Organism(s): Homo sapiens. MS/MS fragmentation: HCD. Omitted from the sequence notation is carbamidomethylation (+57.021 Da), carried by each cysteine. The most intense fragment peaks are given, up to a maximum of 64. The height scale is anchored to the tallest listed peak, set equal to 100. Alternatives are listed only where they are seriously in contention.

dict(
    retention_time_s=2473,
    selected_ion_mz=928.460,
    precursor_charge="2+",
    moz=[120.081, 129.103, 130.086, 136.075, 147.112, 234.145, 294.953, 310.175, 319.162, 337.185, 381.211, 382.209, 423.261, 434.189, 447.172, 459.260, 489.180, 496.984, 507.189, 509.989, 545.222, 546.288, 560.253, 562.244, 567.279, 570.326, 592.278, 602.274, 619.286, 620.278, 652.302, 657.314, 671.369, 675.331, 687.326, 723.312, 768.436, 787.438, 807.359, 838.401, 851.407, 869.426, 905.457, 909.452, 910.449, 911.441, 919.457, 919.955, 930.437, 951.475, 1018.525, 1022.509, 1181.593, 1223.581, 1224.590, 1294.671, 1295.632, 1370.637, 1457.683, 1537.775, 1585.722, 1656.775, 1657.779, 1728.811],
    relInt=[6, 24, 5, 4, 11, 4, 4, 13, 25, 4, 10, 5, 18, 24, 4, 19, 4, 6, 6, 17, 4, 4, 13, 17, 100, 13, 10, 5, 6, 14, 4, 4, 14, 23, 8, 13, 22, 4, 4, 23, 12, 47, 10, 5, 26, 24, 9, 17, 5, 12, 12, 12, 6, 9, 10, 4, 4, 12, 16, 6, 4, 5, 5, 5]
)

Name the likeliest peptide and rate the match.
KAAQSFSNALYLQDGDK, probable

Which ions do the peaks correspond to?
{"y3": 319.162, "y4": 434.189, "y1-H2O": 129.103, "y7": 838.401, "y6": 675.331, "p-NH3++": 919.955, "y5": 562.244, "y13": 1457.683, "y8": 951.475, "b10": 1018.525, "y12": 1370.637, "y9": 1022.509, "y1": 147.112, "y11 isotope": 1224.590, "b9": 905.457, "y11": 1223.581, "p-H2O++": 919.457, "immonium F": 120.081, "b11": 1181.593, "b14": 1537.775, "y15 isotope": 1657.779, "y1-NH3": 130.086, "b4-NH3": 382.209, "y15": 1656.775, "y14": 1585.722, "immonium Y": 136.075, "y6-H2O": 657.314, "b12": 1294.671, "y5-NH3": 545.222}

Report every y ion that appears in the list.
y1, y3, y4, y5, y6, y7, y8, y9, y11, y12, y13, y14 and y15.

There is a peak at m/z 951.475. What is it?
What appears at m/z 951.475 is y8, namely the last 8 residues (LYLQDGDK), charge 1+.

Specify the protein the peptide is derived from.
Outer dynein arm-docking complex subunit 4 (ODAD4, Q96NG3), residues 31 to 47.